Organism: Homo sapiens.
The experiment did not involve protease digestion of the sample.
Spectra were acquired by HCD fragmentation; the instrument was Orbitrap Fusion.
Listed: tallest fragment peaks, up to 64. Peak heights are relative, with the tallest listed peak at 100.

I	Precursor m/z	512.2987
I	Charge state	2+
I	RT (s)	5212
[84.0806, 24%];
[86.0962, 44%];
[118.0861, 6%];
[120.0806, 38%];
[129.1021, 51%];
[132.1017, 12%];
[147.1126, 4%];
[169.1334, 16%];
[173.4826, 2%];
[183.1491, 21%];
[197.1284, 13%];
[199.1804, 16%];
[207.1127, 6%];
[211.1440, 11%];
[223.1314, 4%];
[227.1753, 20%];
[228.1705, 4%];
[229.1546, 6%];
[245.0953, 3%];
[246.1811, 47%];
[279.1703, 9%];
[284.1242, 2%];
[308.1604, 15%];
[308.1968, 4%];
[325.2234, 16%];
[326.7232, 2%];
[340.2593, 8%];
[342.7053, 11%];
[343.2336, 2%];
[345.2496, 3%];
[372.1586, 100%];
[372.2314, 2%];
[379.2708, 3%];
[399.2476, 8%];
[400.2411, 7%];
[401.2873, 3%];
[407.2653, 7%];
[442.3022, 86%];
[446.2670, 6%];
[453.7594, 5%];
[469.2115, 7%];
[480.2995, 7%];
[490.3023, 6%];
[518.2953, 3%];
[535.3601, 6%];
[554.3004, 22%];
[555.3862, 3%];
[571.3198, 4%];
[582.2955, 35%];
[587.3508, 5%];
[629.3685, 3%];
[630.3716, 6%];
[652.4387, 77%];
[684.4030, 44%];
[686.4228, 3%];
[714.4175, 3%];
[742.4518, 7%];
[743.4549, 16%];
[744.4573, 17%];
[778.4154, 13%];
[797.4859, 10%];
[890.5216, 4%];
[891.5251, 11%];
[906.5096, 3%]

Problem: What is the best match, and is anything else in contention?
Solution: [Gln->pyro-Glu]-QLM[Oxidation]PLPVKV
Chance of being right: 99%

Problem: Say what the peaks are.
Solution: 84.08: Imm-K-17; 86.10: Imm-L/I; 118.09: y_1; 183.15: internal-PL-28; 197.13: a_2; 207.11: b_2-18; 211.14: internal-PL; 228.17: y_2-18; 229.15: y_2-17; 245.10: internal-M[Oxidation]P; 246.18: y_2; 308.16: b_3-64; 308.20: internal-PLP; 325.22: internal-PVK; 326.72: y_6^2+; 345.25: y_3; 372.16: b_3; 400.24: y_7^2+; 407.27: internal-PLPV; 442.30: y_4; 453.76: b_8^2+; 469.21: b_4; 480.30: precursor-64^2+; 518.30: b_5-64; 535.36: internal-PLPVK; 554.30: a_5; 555.39: y_5; 582.30: b_5; 652.44: y_6; 714.42: b_7-64; 778.42: b_7; 906.51: b_8

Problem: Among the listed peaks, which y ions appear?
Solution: y1, y2, y3, y4, y5, y6 and y7.

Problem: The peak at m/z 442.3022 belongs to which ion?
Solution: Ion: y_4. m/z: 442.3022. Corresponds to the last 4 residues (PVKV), charge 1+.

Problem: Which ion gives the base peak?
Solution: m/z 372.1586 corresponds to b_3, i.e. the first 3 residues (QLM), charge 1+.